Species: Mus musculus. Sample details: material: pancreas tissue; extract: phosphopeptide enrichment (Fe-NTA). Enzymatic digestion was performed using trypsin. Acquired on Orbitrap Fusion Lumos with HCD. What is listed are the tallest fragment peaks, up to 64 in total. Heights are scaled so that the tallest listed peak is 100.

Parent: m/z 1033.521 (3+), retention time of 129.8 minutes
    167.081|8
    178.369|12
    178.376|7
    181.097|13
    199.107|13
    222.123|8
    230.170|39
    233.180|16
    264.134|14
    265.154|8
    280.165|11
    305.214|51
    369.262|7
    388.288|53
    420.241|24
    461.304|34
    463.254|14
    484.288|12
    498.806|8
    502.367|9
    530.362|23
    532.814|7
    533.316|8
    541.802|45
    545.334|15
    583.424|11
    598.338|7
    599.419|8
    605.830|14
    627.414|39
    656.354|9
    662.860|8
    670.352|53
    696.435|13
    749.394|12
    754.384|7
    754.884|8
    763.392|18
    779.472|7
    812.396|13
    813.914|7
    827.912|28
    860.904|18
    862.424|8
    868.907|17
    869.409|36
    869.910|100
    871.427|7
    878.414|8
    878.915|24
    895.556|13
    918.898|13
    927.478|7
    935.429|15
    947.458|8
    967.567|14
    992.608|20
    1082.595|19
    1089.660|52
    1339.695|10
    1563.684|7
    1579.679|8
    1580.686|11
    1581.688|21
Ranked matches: {"(tmtpro)-DK(tmtpro)DDQEWESTS(ph)PPK(tmtpro)PTVF": "65%", "(tmtpro)-DK(tmtpro)DDQEWES(ph)TSPPK(tmtpro)PTVF": "25%", "(tmtpro)-DK(tmtpro)DDQEWEST(ph)SPPK(tmtpro)PTVF": "10%"}
These differ only in where the modification sits.
Organism: Mus musculus
Peak labels, assuming the first: 265.154 y2; 305.214 whole tag; 420.241 b1; 463.254 y4; 484.288 b3 2+; 541.802 b4 2+; 545.334 y7 2+; 605.830 b5 2+; 627.414 int PPK(tmtpro); 670.352 b6 2+; 754.384 b7-H2O 2+; 754.884 b7-NH3 2+; 763.392 b7 2+; 827.912 b8 2+; 862.424 b9-H2O 2+; 871.427 b9 2+; 895.556 y5; 967.567 b3; 992.608 y6; 1082.595 b4; 1089.660 y7; 1339.695 b6